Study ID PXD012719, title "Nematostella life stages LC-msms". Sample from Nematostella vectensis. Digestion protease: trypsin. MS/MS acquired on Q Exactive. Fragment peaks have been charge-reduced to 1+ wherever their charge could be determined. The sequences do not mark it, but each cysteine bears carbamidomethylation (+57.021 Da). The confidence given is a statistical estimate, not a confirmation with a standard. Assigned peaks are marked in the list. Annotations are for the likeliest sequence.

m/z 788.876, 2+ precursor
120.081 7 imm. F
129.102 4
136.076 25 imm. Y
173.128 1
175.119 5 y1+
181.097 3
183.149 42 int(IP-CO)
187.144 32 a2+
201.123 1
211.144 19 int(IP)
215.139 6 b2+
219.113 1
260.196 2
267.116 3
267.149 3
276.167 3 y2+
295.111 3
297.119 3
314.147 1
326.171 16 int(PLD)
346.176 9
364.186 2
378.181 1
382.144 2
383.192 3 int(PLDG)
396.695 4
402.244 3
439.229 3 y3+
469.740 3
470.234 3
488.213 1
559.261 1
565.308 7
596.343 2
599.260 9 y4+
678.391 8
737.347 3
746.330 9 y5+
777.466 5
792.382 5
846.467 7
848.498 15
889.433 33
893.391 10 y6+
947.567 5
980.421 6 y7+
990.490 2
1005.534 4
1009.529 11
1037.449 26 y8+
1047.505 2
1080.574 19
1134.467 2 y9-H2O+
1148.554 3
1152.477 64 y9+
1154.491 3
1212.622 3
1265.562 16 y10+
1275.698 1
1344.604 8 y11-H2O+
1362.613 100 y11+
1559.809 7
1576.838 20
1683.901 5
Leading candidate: TIPLDGSFFCYTR
Certainty: secure
Modifications: only the fixed ones | Elemental formula: C72H105N17O21S | Monoisotopic mass: 1575.7392 Da | Explained intensity: 65% | Protein match: Aldehyde dehydrogenase domain-containing protein (NEMVEDRAFT_v1g179476, A7RLS5) | Protein positions: 166-178 | Protein's organism: Nematostella vectensis | Precursor neutral mass: 1575.737 Da | Residues whose order the peaks leave open: T1-I2